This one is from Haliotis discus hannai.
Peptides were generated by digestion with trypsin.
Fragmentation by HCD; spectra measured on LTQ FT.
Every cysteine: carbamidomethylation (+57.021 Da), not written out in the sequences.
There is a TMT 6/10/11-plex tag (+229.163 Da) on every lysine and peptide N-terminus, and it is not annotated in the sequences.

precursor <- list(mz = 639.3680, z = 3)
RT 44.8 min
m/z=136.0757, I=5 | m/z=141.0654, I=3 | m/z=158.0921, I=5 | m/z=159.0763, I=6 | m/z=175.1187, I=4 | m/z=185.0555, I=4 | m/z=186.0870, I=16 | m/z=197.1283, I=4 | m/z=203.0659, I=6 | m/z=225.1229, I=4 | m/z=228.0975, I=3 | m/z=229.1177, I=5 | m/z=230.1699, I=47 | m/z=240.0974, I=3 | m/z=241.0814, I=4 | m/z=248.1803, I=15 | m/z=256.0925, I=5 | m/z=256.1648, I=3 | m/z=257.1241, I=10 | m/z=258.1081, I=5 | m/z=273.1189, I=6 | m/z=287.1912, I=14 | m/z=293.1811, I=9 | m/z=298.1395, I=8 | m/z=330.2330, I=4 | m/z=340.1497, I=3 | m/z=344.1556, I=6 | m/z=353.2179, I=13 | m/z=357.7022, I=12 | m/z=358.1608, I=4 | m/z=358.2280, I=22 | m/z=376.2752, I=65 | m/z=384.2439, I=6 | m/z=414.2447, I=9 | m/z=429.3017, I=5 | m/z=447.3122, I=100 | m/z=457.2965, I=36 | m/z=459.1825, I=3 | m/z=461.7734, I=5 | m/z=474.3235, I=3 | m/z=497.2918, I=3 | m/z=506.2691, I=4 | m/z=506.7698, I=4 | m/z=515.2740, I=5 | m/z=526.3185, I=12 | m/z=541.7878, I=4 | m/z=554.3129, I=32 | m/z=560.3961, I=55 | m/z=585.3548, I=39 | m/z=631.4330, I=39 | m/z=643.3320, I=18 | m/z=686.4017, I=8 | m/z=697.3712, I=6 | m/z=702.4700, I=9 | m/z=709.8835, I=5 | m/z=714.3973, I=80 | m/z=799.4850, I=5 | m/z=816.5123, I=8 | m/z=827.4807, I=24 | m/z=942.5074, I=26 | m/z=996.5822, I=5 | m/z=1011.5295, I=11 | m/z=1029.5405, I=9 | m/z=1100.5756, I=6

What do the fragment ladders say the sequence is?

Taking the precursor at m/z 639.3680 with its charge of 3+, we get a neutral mass of 1915.082 Da.

We read the y series from the C-terminus, starting from water plus a proton (19.018):
y1 376.2752: +357.2574 = K(+229.16)
y2 447.3122: +71.0370 = A
y3 560.3961: +113.0839 = L/I
y4 631.4330: +71.0369 = A
y5 702.4700: +71.0370 = A
y6 816.5123: +114.0423 = N
Interval from the last y ion to the full peptide (MH+): 1099.58 = a gap, not read here

b series, N-terminal residue first, counted from a proton (1.007):
b1 358.2280: +357.2207 = Q with the terminal +229.16
b2 457.2965: +99.0685 = V
b3 585.3548: +128.0583 = Q
b4 714.3973: +129.0425 = E
b5 827.4807: +113.0834 = L/I
b6 942.5074: +115.0267 = D
b7 1029.5405: +87.0331 = S
b8 1100.5756: +71.0351 = A

The matched peptide reads QVQELDSANAALAK and has a calculated mass of 1915.078 Da. Telling L from I takes more than these masses.

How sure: secure, 99%
Annotation: 141.0654 [internal-SA-H2O]; 158.0921 [internal-AN-CO]; 159.0763 [internal-SA]; 185.0555 [internal-DS-H2O]; 186.0870 [internal-AN]; 203.0659 [internal-DS]; 229.1177 [internal-LD]; 230.1699 [whole tag]; 240.0974 [internal-QE-H2O]; 256.1648 [internal-AAL]; 257.1241 [internal-ANA]; 258.1081 [internal-QE]; 273.1189 [internal-SAN]; 330.2330 [a1]; 340.1497 [internal-ELD-H2O]; 344.1556 [internal-SANA]; 358.1608 [internal-ELD]; 358.2280 [b1]; 376.2752 [y1]; 429.3017 [a2]; 447.3122 [y2]; 457.2965 [b2]; 560.3961 [y3]; 585.3548 [b3]; 631.4330 [y4]; 686.4017 [a4]; 697.3712 [b4-NH3]; 702.4700 [y5]; 714.3973 [b4]; 799.4850 [y6-NH3]; 816.5123 [y6]; 827.4807 [b5]; 942.5074 [b6]; 1011.5295 [b7-H2O]; 1029.5405 [b7]; 1100.5756 [b8]